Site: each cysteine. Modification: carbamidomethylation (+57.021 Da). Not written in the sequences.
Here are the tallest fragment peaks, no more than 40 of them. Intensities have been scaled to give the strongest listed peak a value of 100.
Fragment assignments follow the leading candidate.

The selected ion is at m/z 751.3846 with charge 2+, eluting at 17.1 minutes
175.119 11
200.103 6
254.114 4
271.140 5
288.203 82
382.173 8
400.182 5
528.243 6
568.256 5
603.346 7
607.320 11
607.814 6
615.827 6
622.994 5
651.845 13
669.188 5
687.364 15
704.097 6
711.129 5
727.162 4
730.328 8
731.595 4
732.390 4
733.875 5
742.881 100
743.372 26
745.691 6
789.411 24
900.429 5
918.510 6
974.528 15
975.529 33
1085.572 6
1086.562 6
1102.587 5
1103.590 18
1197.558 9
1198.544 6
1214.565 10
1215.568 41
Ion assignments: 175.119 [y1 +R] | 288.203 [y2 +L] | 603.346 [y5 +SLD] | 732.390 [y6 +E] | 789.411 [y7 +G] | 974.528 [y9 +GK] | 1102.587 [y10 +Q] | 615.827 [y11 2+ +Q] | 400.182 [b4] | 528.243 [b5 +Q] | 1214.565 [b12] | 254.114 [b3-H2O] | 382.173 [b4-H2O] | 200.103 [AQ internal] | 271.140 [AAQ internal]
Peptide call: EAAQQGKGESLDLR, confident
Elemental formula: C61H104N20O24
Theoretical neutral mass: 1500.7532 Da
Explained intensity: 36%
Bonds covered: 8 of 13
Protein match: HTH La-type RNA-binding domain-containing protein (TGME49_268950, S8G965)
Location: 105-118
Residues the ladder does not order: E1-A3, G6-K7, S10-D12

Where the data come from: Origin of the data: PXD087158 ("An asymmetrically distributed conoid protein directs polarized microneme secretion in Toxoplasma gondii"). Biological source: Toxoplasma gondii ME49. The sample: extract: streptavidin enrichment of biotinylated proteins, in-gel tryptic digest. Cleavage enzyme: trypsin.